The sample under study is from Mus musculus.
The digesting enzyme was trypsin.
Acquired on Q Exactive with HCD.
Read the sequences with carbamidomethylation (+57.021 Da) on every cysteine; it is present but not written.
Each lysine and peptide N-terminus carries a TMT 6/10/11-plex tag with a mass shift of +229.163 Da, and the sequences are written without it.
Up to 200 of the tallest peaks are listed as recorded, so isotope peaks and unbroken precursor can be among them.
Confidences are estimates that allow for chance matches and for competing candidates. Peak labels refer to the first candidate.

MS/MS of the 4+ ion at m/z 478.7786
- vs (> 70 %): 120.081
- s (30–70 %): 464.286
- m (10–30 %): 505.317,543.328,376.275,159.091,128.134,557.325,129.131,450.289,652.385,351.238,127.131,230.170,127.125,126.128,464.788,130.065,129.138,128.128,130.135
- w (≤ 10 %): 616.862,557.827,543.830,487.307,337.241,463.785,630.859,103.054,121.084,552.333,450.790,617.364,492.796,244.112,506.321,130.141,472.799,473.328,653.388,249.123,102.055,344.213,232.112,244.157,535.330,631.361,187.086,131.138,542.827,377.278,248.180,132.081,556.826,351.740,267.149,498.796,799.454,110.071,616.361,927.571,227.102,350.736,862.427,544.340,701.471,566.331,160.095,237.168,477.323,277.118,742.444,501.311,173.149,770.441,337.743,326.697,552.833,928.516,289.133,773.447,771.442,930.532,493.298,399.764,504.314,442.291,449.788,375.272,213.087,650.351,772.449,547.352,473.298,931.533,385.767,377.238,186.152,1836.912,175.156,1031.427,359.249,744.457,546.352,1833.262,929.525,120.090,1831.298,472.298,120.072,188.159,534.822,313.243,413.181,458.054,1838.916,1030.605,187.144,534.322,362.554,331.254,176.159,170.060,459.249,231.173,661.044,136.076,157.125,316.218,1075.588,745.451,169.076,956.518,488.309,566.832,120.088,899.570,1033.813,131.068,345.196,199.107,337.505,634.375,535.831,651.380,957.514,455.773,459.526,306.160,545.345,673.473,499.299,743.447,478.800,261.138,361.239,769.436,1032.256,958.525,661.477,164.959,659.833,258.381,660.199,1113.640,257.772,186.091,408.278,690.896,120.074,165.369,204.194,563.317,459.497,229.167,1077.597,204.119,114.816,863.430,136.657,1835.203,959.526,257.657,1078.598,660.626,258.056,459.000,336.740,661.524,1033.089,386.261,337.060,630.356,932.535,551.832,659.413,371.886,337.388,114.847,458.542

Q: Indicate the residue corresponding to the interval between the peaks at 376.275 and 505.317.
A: Measured gap 129.042 versus residue mass 129.043: a match to glutamate (E).

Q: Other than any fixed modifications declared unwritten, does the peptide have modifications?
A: None to report.

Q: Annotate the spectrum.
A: y1 376.28, y2 505.32, y3 652.39, y3²⁺ 326.70, y4 799.45, b1 344.21, b2 701.47, b2²⁺ 351.24, b3²⁺ 399.76, b4 927.57, b4²⁺ 464.29, b5 1113.64, b5²⁺ 557.33, b6²⁺ 630.86, y1-NH3 359.25, y2-H2O 487.31, y2-H2O²⁺ 244.16, y3-H2O 634.38, b4-NH3²⁺ 455.77, a1 316.22, a2 673.47, a4 899.57, internal PE-CO 199.11, internal PE 227.10, internal FE-CO 249.12, internal FE 277.12, internal PEW 413.18, internal KPEW 770.44, imm E 102.06, imm F 120.08, imm W 159.09, tag ion 230.17, reporter ion 126.13, reporter ion 127.13, reporter ion 127.13, reporter ion 128.13, reporter ion 128.13, reporter ion 129.13, reporter ion 129.14, reporter ion 130.14, reporter ion 130.14, reporter ion 131.14, imm F+i 121.08, imm W+i 160.10, tag ion+i 231.17, b2²⁺+i 351.74, y1+i 377.28, b4²⁺+i 464.79, y2-H2O+i 488.31, y2+i 506.32, b5²⁺+i 557.83, b6²⁺+i 631.36, y3+i 653.39, internal KPEW+i 771.44, internal KPEW+2i 772.45

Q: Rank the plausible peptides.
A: NKPEWFFEK (prob. 99%)

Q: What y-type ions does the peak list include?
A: y1, y2, y3 and y4.

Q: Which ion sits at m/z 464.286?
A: The annotation at m/z 464.286 is b4²⁺, which stands for the first 4 residues (NKPE), charge 2+.

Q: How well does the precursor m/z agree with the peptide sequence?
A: The error is -0.5 ppm relative to the theoretical m/z of 478.7789.